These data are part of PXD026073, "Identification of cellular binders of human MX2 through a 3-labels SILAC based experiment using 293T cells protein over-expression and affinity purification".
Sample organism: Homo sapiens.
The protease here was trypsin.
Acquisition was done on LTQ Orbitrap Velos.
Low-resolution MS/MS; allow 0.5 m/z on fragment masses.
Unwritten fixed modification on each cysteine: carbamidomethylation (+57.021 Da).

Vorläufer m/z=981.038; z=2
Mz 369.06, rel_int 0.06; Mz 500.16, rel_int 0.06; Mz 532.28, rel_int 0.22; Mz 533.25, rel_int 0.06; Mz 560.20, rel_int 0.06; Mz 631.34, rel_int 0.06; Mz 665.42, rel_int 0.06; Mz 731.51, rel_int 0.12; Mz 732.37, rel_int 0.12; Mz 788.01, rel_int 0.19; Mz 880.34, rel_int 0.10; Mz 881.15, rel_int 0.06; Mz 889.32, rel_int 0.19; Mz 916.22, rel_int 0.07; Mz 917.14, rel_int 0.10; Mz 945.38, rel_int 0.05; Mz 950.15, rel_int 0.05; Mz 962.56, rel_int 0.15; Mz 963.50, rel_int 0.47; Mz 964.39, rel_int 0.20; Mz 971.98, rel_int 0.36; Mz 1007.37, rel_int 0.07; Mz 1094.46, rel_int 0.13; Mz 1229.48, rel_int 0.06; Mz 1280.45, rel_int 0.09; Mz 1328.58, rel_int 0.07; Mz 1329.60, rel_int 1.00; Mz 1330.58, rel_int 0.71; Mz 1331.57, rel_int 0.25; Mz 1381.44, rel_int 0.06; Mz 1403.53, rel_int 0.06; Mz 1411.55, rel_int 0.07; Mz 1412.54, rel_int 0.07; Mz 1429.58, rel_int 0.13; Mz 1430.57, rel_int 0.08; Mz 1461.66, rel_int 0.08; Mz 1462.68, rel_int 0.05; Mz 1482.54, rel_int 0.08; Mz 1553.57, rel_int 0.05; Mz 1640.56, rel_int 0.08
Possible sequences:
1. EAGELK(+4.03)PEEEITVGPVQK(+4.03)	90%
Calculated mass: 1960.0605 Da | Cleavages seen: 6 of 17 | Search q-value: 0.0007 | Neutral mass: 1960.061 Da | Order not fixed by the main ion series: E1-E4, P7-I11, G14-K18
Identified fragments:
369.06 → b4-H2O
500.16 → b5
532.28 → y5
533.25 → y5+i
631.34 → y6
665.42 → y12(2+)
731.51 → y13(2+)
732.37 → y7
788.01 → y14(2+)
971.98 → precursor-H2O(2+)
1229.48 → b11
1329.60 → y12
1411.55 → b13-H2O
1429.58 → b13
1430.57 → b13+i
1461.66 → y13
1462.68 → y13+i